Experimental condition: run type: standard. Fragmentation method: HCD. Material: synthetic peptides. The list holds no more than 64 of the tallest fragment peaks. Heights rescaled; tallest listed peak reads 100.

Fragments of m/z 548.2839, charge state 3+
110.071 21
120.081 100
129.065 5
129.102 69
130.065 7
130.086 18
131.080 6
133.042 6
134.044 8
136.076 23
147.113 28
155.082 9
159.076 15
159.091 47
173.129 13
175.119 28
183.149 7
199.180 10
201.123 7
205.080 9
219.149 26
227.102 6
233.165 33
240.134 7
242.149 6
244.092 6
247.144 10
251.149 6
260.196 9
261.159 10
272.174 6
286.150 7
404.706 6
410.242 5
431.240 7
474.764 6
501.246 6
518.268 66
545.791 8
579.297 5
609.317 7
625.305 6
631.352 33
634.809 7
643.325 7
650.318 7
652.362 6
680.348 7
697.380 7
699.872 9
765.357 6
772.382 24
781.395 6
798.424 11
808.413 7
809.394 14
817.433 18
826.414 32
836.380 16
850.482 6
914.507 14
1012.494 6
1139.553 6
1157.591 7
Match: QAGRAAAAEWISQQR (0.90)
Modified residues: none | Formula: C69H111N25O22 | Intensity explained: 33% | Bonds covered: 6 of 14 | Measured neutral mass: 1641.830 Da
Annotation: 159.091 -> imm(W) | 175.119 -> y1 | 286.150 -> y2-NH3 | 404.706 -> b9-H2O²⁺ | 431.240 -> y3 | 501.246 -> y4-NH3 | 518.268 -> y4 | 609.317 -> b7-NH3 | 631.352 -> y5 | 680.348 -> b8-NH3 | 697.380 -> b8 | 798.424 -> a9 | 808.413 -> b9-H2O | 809.394 -> b9-NH3 | 817.433 -> y6 | 826.414 -> b9 | 1012.494 -> b10